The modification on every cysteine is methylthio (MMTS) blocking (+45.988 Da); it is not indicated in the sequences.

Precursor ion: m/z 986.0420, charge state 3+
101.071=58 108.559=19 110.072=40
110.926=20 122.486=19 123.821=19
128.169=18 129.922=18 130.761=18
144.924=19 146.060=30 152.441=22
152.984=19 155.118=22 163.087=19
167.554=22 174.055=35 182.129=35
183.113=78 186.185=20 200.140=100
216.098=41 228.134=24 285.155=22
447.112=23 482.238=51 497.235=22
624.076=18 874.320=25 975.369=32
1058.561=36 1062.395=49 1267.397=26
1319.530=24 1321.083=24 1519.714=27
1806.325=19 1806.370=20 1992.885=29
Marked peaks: 482.238 is y4+; 874.320 is y7+; 975.369 is y8+; 1062.395 is y9+; 1319.530 is y12+; 285.155 is b3+; 497.235 is b5-H2O+; 101.071 is imm(Q); 110.072 is imm(H)
Call: LGNTEACSPCHCSPVGSLSTQCDSYGR, toss-up, 60%; alternatively anything else, toss-up, 40%
Neutral mass: 2955.104 Da

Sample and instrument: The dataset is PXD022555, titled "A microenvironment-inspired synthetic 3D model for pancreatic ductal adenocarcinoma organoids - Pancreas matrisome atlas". Sampled organism(s): Mus musculus. Sample details: strain: C57BL/6; material: pancreas; health: normal; extract: extracellular matrix proteins. Digestion was done with trypsin. Instrument | Q Exactive HF-X.